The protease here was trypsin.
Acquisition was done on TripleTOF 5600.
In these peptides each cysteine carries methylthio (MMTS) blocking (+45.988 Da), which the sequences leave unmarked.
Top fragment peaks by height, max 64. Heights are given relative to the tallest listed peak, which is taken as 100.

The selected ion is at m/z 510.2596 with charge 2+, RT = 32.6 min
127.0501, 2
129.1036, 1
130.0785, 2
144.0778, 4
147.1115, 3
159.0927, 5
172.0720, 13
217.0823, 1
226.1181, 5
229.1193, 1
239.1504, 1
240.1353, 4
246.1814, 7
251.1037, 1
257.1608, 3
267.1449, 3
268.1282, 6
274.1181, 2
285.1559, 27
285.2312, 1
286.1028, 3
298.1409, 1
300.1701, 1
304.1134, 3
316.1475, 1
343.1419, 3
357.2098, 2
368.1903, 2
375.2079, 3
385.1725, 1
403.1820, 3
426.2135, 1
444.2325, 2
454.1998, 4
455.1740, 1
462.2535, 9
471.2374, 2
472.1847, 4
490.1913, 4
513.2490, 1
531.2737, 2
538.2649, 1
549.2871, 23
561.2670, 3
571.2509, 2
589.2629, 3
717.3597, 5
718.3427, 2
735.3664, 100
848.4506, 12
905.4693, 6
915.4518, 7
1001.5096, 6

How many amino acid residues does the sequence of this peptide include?
9 amino acid residues.

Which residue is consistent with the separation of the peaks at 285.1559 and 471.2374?
A residue mass of 186.0793, that of tryptophan (W), matches the observed gap of 186.0815.

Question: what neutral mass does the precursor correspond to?
By the relation M = (m/z − 1.00728) × 2, M is 1018.505 Da.

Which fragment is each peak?
147.1115 (y1) | 246.1814 (y2) | 462.2535 (y4) | 549.2871 (y5) | 735.3664 (y6) | 368.1903 (y6 2+) | 848.4506 (y7) | 905.4693 (y8) | 172.0720 (b2) | 285.1559 (b3) | 471.2374 (b4) | 129.1036 (y1-H2O) | 357.2098 (y3-H2O) | 531.2737 (y5-H2O) | 717.3597 (y6-H2O) | 718.3427 (y6-NH3) | 444.2325 (y8-H2O 2+) | 267.1449 (b3-H2O) | 268.1282 (b3-NH3) | 454.1998 (b4-NH3) | 144.0778 (a2) | 257.1608 (a3) | 217.0823 (int. SE) | 229.1193 (int. EV) | 274.1181 (int. WS) | 286.1028 (int. SSE-H2O) | 298.1409 (int. SEV-H2O) | 300.1701 (int. IW) | 304.1134 (int. SSE) | 316.1475 (int. SEV) | 403.1820 (int. SSEV) | 490.1913 (int. WSSE) | 159.0927 (imm(W))

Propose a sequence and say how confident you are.
NGIWSSEVK (prob. 0.99)